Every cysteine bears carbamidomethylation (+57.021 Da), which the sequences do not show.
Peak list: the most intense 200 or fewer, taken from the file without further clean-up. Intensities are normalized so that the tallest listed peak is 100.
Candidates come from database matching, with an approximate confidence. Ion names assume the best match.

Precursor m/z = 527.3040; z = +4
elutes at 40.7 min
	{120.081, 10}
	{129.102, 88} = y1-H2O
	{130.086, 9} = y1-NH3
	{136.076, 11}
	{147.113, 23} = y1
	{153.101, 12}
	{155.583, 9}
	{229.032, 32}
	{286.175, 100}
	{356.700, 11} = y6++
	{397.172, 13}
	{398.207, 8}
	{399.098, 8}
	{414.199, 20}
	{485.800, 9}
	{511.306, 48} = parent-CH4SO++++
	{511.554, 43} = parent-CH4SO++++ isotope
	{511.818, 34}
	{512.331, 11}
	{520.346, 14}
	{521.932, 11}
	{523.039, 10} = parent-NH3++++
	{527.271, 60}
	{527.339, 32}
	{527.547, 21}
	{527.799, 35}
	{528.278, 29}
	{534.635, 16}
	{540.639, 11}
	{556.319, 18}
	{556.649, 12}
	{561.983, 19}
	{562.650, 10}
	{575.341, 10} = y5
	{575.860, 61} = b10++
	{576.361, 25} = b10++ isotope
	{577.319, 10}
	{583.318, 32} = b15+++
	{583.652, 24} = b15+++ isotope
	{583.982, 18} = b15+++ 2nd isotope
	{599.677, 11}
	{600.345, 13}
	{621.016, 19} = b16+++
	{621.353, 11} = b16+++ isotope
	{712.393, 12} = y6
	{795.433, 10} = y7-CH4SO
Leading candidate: KRIRVGLQAQPM(ox)HSELVK (0.90)
Modifications: oxidation on M12; Theoretical neutral mass: 2105.1892 Da; Error: -1.1 ppm; Matched intensity: 43%; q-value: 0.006; From protein: Ankyrin-2 (ANK2, Q01484); Organism: Homo sapiens; Stretches of unproven order: K1-Q10, P11-M12, S14-E15

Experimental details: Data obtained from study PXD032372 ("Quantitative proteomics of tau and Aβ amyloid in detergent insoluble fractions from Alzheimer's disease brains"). The sample is from Homo sapiens. Proteolytic enzyme: Lys-N. Fragmentation by HCD; spectra measured on Orbitrap Eclipse.